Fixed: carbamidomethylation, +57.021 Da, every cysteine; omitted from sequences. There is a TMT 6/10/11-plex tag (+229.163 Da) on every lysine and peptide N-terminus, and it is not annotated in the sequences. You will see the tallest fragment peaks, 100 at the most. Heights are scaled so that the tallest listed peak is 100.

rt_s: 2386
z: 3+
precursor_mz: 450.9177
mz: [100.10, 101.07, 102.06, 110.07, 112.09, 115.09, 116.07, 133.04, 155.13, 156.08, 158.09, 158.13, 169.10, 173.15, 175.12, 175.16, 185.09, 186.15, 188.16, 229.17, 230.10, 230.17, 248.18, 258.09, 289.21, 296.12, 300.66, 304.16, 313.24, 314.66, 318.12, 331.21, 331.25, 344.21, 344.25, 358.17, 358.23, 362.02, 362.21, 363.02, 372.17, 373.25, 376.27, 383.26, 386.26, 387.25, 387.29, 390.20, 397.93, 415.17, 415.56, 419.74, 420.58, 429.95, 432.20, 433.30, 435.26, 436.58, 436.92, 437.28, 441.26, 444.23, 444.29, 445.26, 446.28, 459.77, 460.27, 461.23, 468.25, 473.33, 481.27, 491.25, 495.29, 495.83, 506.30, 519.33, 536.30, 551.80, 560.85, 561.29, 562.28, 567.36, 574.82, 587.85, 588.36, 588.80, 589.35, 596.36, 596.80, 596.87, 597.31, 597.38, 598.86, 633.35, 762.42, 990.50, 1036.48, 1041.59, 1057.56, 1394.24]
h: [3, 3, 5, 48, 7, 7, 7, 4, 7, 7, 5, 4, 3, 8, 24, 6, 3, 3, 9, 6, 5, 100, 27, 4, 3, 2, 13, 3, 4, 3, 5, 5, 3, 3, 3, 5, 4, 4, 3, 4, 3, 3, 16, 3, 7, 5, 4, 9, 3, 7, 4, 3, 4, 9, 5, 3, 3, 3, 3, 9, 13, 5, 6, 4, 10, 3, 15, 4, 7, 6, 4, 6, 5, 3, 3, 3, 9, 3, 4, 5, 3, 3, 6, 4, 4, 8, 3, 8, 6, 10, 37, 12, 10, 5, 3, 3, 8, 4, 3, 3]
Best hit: CATKPCR
P(correct): 45%
Neutral mass: 1349.731 Da
Peaks accounted for:
m/z 175.12: y1
m/z 432.20: y3
m/z 481.27: y6 2+
m/z 390.20: b1
m/z 461.23: b2
m/z 562.28: b3
m/z 460.27: b4 2+
m/z 588.80: b6 2+
m/z 158.09: y1-NH3
m/z 318.12: y2-NH3
m/z 415.17: y3-NH3
m/z 362.21: a1
m/z 112.09: imm R-NH3
m/z 133.04: imm C(cam)
m/z 230.17: cleaved tag

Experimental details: The origin of the sample is Equus caballus. Sample details: material: saliva; mixed conditions: acute abdominal disease and healthy horses with pooled internal standard. Proteolytic enzyme: trypsin. Spectra were acquired on Q Exactive Plus.